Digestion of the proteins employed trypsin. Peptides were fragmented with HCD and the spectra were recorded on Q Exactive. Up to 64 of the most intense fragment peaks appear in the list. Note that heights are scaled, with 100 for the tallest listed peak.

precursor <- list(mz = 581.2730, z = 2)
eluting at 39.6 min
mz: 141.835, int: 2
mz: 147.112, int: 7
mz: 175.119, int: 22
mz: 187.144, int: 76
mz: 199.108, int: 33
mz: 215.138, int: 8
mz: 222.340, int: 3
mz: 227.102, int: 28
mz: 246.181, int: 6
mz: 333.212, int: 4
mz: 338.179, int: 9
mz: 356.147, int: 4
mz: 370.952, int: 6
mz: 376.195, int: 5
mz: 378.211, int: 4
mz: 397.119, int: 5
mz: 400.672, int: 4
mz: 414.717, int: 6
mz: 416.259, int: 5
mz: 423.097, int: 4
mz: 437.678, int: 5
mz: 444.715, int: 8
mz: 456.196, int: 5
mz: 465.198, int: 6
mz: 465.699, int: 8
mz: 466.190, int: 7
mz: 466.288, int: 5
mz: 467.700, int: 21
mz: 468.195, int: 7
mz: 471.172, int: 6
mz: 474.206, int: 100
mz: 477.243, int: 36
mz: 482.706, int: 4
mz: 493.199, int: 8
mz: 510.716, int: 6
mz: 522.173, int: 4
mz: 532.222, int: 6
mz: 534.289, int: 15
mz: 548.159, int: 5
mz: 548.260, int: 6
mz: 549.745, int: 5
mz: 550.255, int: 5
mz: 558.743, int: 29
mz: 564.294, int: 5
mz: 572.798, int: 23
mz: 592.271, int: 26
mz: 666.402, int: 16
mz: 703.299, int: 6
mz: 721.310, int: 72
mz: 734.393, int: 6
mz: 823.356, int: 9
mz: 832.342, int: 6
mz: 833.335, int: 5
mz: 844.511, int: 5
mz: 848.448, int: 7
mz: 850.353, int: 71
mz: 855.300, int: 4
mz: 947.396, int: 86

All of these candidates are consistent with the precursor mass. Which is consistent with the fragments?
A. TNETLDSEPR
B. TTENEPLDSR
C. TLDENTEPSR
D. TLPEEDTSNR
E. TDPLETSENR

The answer is D.

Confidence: 0.99
Fragment ions: 175.119 -> y1, 187.144 -> a2, 199.108 -> internal PE-CO, 215.138 -> b2, 227.102 -> internal PE, 356.147 -> internal PEE, 376.195 -> y3, 465.198 -> y8-H2O 2+, 465.699 -> y8-NH3 2+, 471.172 -> internal PEED, 474.206 -> y8 2+, 477.243 -> y4, 592.271 -> y5, 703.299 -> y6-H2O, 721.310 -> y6, 832.342 -> y7-H2O, 833.335 -> y7-NH3, 850.353 -> y7, 947.396 -> y8